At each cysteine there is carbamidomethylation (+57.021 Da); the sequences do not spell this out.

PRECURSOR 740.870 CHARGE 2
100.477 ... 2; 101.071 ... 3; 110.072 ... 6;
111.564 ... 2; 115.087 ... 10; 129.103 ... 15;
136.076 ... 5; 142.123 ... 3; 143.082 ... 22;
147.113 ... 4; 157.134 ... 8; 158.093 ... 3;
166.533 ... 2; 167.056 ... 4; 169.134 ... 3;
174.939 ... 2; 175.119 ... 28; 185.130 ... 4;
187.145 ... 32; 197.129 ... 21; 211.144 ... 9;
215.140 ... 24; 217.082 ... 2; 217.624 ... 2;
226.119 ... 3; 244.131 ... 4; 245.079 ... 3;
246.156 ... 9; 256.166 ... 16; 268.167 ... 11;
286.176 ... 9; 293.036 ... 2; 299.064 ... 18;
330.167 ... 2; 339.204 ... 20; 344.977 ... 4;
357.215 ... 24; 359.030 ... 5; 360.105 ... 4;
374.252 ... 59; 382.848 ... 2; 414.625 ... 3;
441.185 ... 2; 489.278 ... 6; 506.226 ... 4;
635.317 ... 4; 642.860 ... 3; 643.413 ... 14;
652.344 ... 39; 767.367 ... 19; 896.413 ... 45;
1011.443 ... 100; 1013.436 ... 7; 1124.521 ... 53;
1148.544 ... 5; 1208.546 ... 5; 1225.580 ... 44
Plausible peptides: {"AALTIDEDYDKAR": "99%"}
Chemical formula: C63H101N17O24; Calculated mass: 1479.7205 Da; Matched intensity: 84%; Bonds covered: 11 of 12; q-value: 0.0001; Measured neutral mass: 1479.725 Da
Fragment matches:
100.477 ... 2 <?>; 101.071 ... 3 <?>; 110.072 ... 6 <?>;
111.564 ... 2 <?>; 115.087 ... 10 <a2>; 129.103 ... 15 <?>;
136.076 ... 5 <imm Y>; 142.123 ... 3 <?>; 143.082 ... 22 <b2>;
147.113 ... 4 <?>; 157.134 ... 8 <internal-AL-CO>; 158.093 ... 3 <y1-NH3>;
166.533 ... 2 <?>; 167.056 ... 4 <?>; 169.134 ... 3 <?>;
174.939 ... 2 <?>; 175.119 ... 28 <y1>; 185.130 ... 4 <internal-AL>;
187.145 ... 32 <internal-LT-CO>; 197.129 ... 21 <internal-LT-H2O>; 211.144 ... 9 <?>;
215.140 ... 24 <internal-LT>; 217.082 ... 2 <internal-DE-CO>; 217.624 ... 2 <?>;
226.119 ... 3 <?>; 244.131 ... 4 <internal-DK>; 245.079 ... 3 <internal-DE>;
246.156 ... 9 <y2>; 256.166 ... 16 <b3>; 268.167 ... 11 <internal-ALT-H2O>;
286.176 ... 9 <internal-ALT>; 293.036 ... 2 <?>; 299.064 ... 18 <?>;
330.167 ... 2 <internal-TID>; 339.204 ... 20 <b4-H2O>; 344.977 ... 4 <?>;
357.215 ... 24 <b4>; 359.030 ... 5 <?>; 360.105 ... 4 <internal-DED>;
374.252 ... 59 <y3>; 382.848 ... 2 <?>; 414.625 ... 3 <?>;
441.185 ... 2 <?>; 489.278 ... 6 <y4>; 506.226 ... 4 <y8++>;
635.317 ... 4 <y5-NH3>; 642.860 ... 3 <?>; 643.413 ... 14 <?>;
652.344 ... 39 <y5>; 767.367 ... 19 <y6>; 896.413 ... 45 <y7>;
1011.443 ... 100 <y8>; 1013.436 ... 7 <?>; 1124.521 ... 53 <y9>;
1148.544 ... 5 <?>; 1208.546 ... 5 <y10-NH3>; 1225.580 ... 44 <y10>

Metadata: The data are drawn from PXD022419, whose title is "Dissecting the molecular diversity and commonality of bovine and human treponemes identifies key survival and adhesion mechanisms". Experimental condition: organism: Treponema sp. T19; material: cell pellet. The protein sample was treated with trypsin for digestion. Spectra from Q Exactive.